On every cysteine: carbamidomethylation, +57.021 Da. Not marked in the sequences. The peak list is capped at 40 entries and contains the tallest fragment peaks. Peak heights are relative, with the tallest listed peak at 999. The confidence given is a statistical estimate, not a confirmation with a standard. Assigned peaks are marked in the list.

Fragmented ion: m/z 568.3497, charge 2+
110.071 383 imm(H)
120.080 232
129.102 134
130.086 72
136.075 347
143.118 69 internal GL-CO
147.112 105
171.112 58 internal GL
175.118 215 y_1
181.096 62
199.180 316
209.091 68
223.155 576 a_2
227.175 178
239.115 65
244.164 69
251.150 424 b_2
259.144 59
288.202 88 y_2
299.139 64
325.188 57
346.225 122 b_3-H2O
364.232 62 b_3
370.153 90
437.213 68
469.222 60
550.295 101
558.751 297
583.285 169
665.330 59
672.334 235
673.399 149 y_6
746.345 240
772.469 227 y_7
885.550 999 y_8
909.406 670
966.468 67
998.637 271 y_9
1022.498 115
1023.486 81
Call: HILVSQGLIR (confidence 99%)
Mods: none; Molecular formula: C51H90N16O13; Monoisotopic mass: 1134.6873 Da; Precursor error: -2.2 ppm; Matched intensity: 47%; Bonds covered: 6 of 9; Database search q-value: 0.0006; Species: Homo sapiens; Residues the ladder does not order: S5-L8
Further peaks fit a co-eluting peptide: ILYYSGYTR (2+, m/z 568.29): b_2 (227.18); y_5 (583.29); y_6 (746.35); y_7 (909.41); y_8 (1022.50)

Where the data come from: The sample under study is from Homo sapiens. The sample: material: retinal pigment epithelium, organelle-enriched fraction; clinical group: no AMD (Minnesota Grading System stage 1). Protease for the digest: trypsin. The instrument was Orbitrap Fusion Lumos.